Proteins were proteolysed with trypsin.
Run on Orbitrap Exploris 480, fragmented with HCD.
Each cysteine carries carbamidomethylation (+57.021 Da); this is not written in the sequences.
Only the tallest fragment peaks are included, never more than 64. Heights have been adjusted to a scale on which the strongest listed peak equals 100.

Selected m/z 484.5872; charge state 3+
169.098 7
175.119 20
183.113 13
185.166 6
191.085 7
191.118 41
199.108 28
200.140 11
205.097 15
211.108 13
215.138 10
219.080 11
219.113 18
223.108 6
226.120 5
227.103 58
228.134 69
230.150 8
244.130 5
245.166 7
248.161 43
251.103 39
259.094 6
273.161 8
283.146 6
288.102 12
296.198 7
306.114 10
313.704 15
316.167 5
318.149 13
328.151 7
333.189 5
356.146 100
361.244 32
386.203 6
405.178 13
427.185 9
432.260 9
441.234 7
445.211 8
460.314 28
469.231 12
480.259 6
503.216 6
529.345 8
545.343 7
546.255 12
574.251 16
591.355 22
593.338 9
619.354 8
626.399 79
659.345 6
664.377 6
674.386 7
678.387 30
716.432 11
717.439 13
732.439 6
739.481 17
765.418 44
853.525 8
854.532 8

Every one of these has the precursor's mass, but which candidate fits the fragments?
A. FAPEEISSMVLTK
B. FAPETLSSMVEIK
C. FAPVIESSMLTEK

A, peptide FAPEEISSMVLTK.

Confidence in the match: confident, 99%
Matched peaks: 248.161 -> y2, 361.244 -> y3, 460.314 -> y4, 591.355 -> y5, 678.387 -> y6, 765.418 -> y7, 219.113 -> b2, 316.167 -> b3, 445.211 -> b4, 574.251 -> b5, 230.150 -> y2-H2O, 191.118 -> a2, 546.255 -> a5, 288.102 -> int SSM-H2O, 306.114 -> int SSM, 318.149 -> int SMV, 356.146 -> int PEE, 405.178 -> int SSMV, 427.185 -> int APEE, 469.231 -> int PEEI
Another precursor seems to contribute: HTLQLALELVSAR, 3+, precursor 484.28. Ions: 175.119 -> y1, 333.189 -> y3, 432.260 -> y4, 480.259 -> b4, 545.343 -> y5, 593.338 -> b5, 664.377 -> b6, 674.386 -> y6